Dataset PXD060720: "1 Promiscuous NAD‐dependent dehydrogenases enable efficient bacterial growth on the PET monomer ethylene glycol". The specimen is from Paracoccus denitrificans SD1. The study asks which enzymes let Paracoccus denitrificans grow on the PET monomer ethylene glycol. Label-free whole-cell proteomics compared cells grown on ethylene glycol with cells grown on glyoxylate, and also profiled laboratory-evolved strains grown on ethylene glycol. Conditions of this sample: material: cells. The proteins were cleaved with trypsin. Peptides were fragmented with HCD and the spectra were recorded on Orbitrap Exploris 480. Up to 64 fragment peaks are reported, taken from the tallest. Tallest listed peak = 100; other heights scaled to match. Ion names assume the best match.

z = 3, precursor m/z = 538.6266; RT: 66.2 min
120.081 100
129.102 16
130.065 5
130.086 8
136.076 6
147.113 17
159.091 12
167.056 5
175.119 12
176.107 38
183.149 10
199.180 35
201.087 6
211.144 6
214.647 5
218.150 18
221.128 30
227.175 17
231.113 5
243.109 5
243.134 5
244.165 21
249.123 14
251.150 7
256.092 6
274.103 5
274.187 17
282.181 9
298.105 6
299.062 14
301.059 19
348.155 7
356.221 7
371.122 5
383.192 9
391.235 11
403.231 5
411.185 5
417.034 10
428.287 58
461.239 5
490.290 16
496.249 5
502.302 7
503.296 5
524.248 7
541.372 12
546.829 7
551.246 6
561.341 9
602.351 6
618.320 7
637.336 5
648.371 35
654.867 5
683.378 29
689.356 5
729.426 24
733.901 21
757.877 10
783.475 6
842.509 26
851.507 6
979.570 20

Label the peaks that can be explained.
175.119,y1
274.187,y2
403.231,y3
502.302,y4
729.426,y6
842.509,y7
979.570,y8
490.290,y8^2
546.829,y9^2
654.867,y11^2
683.378,y12^2
733.901,y13^2
249.123,b2
602.351,y10-H2O^2
231.113,b2-H2O
221.128,a2
256.092,GSE-H2O internal
274.103,GSE internal
120.081,immonium F

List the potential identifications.
FTGSELHLNIVEVR (very high)

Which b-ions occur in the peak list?
b2.